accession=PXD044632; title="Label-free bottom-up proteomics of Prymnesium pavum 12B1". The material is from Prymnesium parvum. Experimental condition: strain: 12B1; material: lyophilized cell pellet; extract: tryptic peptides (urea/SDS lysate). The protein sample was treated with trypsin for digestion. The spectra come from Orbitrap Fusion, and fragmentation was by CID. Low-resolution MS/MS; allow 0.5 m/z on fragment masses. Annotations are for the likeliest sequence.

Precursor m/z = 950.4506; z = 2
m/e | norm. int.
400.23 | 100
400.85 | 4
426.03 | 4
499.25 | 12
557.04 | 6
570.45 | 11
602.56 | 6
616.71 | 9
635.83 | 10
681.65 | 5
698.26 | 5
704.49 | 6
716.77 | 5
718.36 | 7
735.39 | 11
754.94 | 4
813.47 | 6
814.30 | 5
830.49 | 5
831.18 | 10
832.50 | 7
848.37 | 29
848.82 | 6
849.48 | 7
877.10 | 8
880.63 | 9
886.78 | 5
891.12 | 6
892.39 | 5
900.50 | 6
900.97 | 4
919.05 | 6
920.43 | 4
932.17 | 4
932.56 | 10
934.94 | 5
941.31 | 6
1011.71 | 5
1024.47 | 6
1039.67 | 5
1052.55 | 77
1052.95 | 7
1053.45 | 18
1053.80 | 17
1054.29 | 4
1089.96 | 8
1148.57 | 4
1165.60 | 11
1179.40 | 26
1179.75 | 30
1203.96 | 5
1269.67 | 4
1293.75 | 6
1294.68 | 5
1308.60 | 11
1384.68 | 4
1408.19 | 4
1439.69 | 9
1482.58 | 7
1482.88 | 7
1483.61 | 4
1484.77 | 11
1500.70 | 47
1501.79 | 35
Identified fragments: 400.23 -> y3, 499.25 -> y4, 570.45 -> y5, 698.26 -> y6, 704.49 -> y12(2+), 718.36 -> b6-NH3, 735.39 -> b6, 830.49 -> b7-H2O, 848.37 -> b7, 1052.55 -> y9, 1148.57 -> y10-NH3, 1165.60 -> y10, 1293.75 -> y11, 1294.68 -> y11 13C, 1384.68 -> b12-NH3, 1500.70 -> b13, 1501.79 -> b13 13C
Call: MTEMNQIPQEQAVPQR, high, 99%
Modifications: none; Elemental formula: C78H130N24O27S2; Error: -5.9 ppm; Protein match: Thioredoxin domain-containing protein (AB1Y20_003364, A0AB34JDV6); Protein positions: 466-481; Residues whose order the peaks leave open: M1-M4, P8-E10, P14-R16